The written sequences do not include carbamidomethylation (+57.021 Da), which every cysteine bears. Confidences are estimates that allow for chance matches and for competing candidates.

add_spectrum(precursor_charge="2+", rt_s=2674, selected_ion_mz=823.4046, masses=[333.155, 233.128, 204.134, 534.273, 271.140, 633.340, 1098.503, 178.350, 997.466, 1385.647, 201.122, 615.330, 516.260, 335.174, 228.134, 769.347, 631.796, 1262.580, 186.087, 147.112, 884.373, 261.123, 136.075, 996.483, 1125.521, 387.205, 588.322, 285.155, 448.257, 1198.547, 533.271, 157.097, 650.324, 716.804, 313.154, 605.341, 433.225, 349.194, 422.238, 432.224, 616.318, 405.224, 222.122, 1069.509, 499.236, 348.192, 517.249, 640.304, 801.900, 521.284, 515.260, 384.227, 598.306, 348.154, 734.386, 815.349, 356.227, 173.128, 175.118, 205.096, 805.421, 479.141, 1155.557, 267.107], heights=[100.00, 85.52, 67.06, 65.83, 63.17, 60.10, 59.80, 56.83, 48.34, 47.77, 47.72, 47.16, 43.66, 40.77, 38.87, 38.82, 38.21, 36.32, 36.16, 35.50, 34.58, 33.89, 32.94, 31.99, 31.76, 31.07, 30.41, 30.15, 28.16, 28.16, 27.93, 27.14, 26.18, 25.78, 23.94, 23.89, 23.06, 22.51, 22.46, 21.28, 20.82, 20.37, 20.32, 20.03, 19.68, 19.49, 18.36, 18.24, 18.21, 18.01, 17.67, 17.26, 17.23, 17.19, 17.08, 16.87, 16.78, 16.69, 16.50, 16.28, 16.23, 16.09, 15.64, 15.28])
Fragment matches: 147.112 y1 +K | 204.134 y2 +G | 335.174 y3 +M | 448.257 y4 +L | 996.483 y9 | 1125.521 y10 +E | 1262.580 y11 +H | 631.796 y11++ | 157.097 b1 +(carb)-L | 271.140 b2 +N | 384.227 b3 +I | 521.284 b4 +H | 650.324 b5 +E | 1069.509 b9 | 1198.547 b10 +E | 356.227 a3 | 136.075 imm. Y
Peptide call: (carb)-LNIHEYQGAELMGK (confidence 80%)

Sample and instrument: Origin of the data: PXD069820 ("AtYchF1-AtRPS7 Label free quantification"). The specimen is from Arabidopsis thaliana. Total protein from 11-day-old whole seedlings, chloroform-methanol precipitation, urea lysis, DTT/iodoacetamide, overnight tryptic digestion, C18 desalting; label-free LC-MS/MS on an Orbitrap Fusion Lumos. The sample was digested using trypsin. MS instrument: Orbitrap Fusion Lumos | fragmentation: HCD.